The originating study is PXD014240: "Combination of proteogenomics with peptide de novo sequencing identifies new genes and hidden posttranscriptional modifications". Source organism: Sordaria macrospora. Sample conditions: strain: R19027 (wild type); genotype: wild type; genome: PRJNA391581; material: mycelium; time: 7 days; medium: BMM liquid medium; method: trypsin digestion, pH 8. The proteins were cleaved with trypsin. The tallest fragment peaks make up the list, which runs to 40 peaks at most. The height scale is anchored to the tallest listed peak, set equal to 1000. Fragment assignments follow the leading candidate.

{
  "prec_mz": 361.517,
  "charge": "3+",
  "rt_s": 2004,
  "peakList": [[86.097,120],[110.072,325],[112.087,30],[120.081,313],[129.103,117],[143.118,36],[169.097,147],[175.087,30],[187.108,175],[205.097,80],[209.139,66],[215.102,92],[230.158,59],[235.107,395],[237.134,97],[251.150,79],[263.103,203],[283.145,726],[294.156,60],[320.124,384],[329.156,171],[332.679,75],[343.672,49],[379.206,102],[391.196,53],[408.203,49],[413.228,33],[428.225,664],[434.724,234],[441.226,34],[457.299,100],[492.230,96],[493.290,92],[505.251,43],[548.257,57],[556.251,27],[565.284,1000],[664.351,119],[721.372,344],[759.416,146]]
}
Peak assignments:
| m/z | ion |
|---|---|
| 329.16 | y3 |
| 428.23 | y4 |
| 565.28 | y5 |
| 283.15 | y5(2+) |
| 664.35 | y6 |
| 332.68 | y6(2+) |
| 721.37 | y7 |
| 434.72 | y8(2+) |
| 215.10 | b2 |
| 548.26 | y5-17 |
| 187.11 | a2 |
| 205.10 | internal FG |
| 209.14 | internal VH-28 |
| 235.11 | internal DF-28 |
| 237.13 | internal VH |
| 263.10 | internal DF |
| 294.16 | internal GVH |
| 320.12 | internal DFG |
| 441.23 | internal FGVH |
| 110.07 | imm(H) |
| 112.09 | imm(R-17) |
| 120.08 | imm(F) |
Proposed peptide: VDFGVHVN(-17.03)GR
Est. probability: 0.70
Alternatives: something unlisted (prob. 0.30)